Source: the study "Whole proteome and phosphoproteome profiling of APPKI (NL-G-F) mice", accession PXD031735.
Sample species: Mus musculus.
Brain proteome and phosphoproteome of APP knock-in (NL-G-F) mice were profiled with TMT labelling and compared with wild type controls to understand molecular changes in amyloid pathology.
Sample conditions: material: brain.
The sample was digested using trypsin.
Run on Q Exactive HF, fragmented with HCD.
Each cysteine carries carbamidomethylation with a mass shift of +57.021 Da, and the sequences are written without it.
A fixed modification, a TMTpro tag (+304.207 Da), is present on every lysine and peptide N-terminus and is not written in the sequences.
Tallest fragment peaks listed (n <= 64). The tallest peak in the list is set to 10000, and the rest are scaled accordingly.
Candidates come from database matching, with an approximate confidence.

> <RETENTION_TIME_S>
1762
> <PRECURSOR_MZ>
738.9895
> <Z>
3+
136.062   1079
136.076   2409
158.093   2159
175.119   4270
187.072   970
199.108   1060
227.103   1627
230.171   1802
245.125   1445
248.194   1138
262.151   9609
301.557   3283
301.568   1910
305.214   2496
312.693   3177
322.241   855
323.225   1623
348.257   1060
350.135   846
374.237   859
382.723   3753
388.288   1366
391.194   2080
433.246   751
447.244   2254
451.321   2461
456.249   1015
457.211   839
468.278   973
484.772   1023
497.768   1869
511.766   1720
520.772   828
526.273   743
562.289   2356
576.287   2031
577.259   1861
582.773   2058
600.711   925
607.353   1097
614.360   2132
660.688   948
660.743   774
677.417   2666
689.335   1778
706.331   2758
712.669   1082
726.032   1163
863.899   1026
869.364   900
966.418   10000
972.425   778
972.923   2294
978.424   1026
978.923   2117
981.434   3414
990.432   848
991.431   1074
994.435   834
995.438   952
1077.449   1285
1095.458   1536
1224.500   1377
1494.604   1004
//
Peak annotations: {"136.076": "imm. Y", "158.093": "y1-NH3", "175.119": "y1", "187.072": "internal GE", "199.108": "internal EP-CO", "227.103": "internal EP", "245.125": "y2-NH3", "262.151": "y2", "305.214": "whole tag", "312.693": "b2++", "350.135": "internal EYG", "382.723": "b4-H3PO4++", "391.194": "y3", "447.244": "b5-H3PO4++", "468.278": "b1", "511.766": "b6-H3PO4++", "576.287": "b7-H3PO4++", "577.259": "y5", "607.353": "b2-NH3", "689.335": "b9-H3PO4++", "706.331": "parent-H3PO4+++", "863.899": "b12-H3PO4++", "869.364": "y7", "966.418": "y8", "1077.449": "y9-H2O", "1095.458": "y9", "1224.500": "y10"}
Peptide call: YRAS[Phospho]EEEPEYGEESR
Certainty: 0.99
Modifications: phosphorylation on S4; Monoisotopic mass: 2213.9439 Da; Intensity explained: 56%; Backbone bonds with an ion: 10 of 14; Protein match: Secretogranin-1 (Chgb, P16014); Protein's organism: Mus musculus; Measured neutral mass: 2213.947 Da; Specificity: one end was not made by the enzyme; Residues the ladder does not order: A3-E5, E9-Y10, G11-E12